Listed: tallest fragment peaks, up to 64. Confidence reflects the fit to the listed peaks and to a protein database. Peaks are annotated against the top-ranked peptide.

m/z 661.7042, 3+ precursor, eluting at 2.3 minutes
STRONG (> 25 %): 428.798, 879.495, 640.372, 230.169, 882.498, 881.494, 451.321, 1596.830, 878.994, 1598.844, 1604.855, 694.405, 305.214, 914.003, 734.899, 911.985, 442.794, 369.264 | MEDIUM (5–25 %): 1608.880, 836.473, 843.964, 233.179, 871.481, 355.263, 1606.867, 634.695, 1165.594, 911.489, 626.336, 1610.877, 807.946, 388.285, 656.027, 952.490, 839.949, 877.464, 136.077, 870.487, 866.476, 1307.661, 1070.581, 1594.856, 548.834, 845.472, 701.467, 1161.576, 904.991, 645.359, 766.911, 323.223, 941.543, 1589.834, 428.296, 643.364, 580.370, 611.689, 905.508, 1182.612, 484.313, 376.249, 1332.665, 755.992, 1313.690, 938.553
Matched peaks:
451.321 y1 +K[TMTpro]
580.370 y2 +E
694.405 y3 +N
952.490 y5 +EE
369.264 b1^2+ +[TMTpro]-K[TMTpro]
442.794 b2^2+ +F
645.359 b5^2+ +M[Oxidation]EE
766.911 b7^2+ +NE
640.372 p-CH4SO^3+
656.027 p-NH3^3+
305.214 intact tag
Leading candidate: [TMTpro]-K[TMTpro]FM[Oxidation]EENEK[TMTpro] (probable)
PTMs: a TMTpro tag on the N-terminus, a TMTpro tag on K1, oxidation on M3 and a TMTpro tag on K8
Molecular formula: C69[13C]21H146N14[15N]6O26S
Calculated mass: 1982.0964 Da
Precursor error: -2.9 ppm
Bonds covered: 6 of 7
Protein's organism: Homo sapiens
Measured neutral mass: 1982.091 Da

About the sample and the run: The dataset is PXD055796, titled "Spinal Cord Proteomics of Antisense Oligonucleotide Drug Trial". Source organism: Homo sapiens. Recorded for this sample: run type: fraction series; material: spinal cord tissue; extract: high-pH reversed-phase peptide fraction; fraction: 86. Enzyme: trypsin. Instrument and fragmentation method: Orbitrap Astral, HCD.